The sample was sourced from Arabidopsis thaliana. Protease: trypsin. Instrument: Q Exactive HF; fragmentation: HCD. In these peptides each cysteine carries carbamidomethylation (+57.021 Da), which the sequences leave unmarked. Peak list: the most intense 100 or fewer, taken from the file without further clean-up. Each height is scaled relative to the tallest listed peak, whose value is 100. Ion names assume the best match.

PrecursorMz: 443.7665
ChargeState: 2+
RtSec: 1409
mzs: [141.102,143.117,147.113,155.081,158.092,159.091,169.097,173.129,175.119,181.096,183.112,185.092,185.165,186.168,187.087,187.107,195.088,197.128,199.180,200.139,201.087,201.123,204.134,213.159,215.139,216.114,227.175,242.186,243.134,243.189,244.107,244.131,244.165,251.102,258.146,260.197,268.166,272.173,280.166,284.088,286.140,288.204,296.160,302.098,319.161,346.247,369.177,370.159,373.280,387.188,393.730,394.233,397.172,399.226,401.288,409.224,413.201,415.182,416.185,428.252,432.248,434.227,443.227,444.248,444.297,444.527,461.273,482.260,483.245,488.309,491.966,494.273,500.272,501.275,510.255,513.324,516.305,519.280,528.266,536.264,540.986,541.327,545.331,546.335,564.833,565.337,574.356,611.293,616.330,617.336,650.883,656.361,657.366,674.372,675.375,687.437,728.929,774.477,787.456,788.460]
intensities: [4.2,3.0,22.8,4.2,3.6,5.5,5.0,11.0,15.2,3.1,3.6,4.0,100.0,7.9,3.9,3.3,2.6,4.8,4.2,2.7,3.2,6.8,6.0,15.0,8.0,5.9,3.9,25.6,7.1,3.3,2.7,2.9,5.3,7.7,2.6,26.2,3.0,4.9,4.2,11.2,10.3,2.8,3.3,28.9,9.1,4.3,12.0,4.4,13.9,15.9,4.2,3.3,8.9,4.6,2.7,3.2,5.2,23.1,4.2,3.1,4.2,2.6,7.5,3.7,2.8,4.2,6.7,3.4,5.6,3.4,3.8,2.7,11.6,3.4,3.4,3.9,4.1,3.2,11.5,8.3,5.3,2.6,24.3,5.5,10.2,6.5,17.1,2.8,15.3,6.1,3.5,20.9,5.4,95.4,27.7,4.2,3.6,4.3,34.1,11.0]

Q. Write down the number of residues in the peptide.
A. Number of residues: 8.

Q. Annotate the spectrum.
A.
147.113,y1 +K
260.197,y2 +L
373.280,y3 +L
488.309,y4 +D
545.331,y5 +G
674.372,y6 +E
787.456,y7 +I
213.159,b2 +VI
399.226,b4 +EG
242.186,y2-H2O
656.361,y6-H2O
185.165,a2
199.180,int(LL-CO)
215.139,int(IE-CO)
227.175,int(LL)
243.134,int(IE)
284.088,int(EGD-H2O)
286.140,int(GDL)
302.098,int(EGD)
415.182,int(IEGD)
186.168,a2 M+1
243.189,y2-H2O M+1
416.185,int(IEGD) M+1
546.335,y5 M+1
657.366,y6-H2O M+1
675.375,y6 M+1
788.460,y7 M+1

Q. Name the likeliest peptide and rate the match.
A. VIEGDLLK
ID confidence: 99%

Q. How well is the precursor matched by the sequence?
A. The theoretical m/z is 443.7658, which gives an error of +1.5 ppm.

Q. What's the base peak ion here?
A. The ion a2 accounts for m/z 185.165: the first 2 residues (VI), charge 1+, minus CO.

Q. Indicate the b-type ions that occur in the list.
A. b2 and b4.